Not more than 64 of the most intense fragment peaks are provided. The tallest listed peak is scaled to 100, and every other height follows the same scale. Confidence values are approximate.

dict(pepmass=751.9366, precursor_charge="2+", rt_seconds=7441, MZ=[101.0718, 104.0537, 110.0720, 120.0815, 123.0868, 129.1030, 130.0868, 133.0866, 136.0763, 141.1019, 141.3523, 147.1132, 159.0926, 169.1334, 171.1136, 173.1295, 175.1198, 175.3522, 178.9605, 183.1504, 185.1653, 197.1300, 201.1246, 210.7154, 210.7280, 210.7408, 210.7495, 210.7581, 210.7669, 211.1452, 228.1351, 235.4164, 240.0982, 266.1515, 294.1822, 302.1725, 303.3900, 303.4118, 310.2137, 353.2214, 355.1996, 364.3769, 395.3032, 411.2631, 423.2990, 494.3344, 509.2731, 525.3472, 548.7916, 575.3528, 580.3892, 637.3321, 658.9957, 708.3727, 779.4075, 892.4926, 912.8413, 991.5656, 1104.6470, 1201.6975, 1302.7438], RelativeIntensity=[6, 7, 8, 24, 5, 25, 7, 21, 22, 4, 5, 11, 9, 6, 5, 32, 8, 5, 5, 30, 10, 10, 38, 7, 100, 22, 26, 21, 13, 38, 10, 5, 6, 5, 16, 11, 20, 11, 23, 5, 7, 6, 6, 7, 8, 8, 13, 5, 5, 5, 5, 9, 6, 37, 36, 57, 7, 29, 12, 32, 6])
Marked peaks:
- 147.1132: y1+
- 294.1822: y2+
- 509.2731: y4+
- 637.3321: y5+
- 708.3727: y6+
- 779.4075: y7+
- 892.4926: y8+
- 991.5656: y9+
- 1104.6470: y10+
- 1201.6975: y11+
- 1302.7438: y12+
- 201.1246: b2+
- 302.1725: b3+
- 129.1030: y1-H2O+
- 130.0868: y1-NH3+
- 173.1295: a2+
- 310.2137: int PLV
- 411.2631: int TPLV
- 423.2990: int PLVL
- 494.3344: int PLVLA
- 101.0718: Q immonium
- 120.0815: F immonium
Sequence: SLTPLVLAAQSQFK (0.99)
Chemical formula: C69H115N17O20
Mass error: +5.5 ppm
Explained intensity: 47%
Bonds covered: 11 of 13
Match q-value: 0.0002
From protein: LD07532p (wal, Q7KLW5)
Order not fixed by the main ion series: S1-L2, S11-Q12

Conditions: The sample comes from Drosophila melanogaster. Digestion: trypsin. For these spectra the fragmentation method was HCD.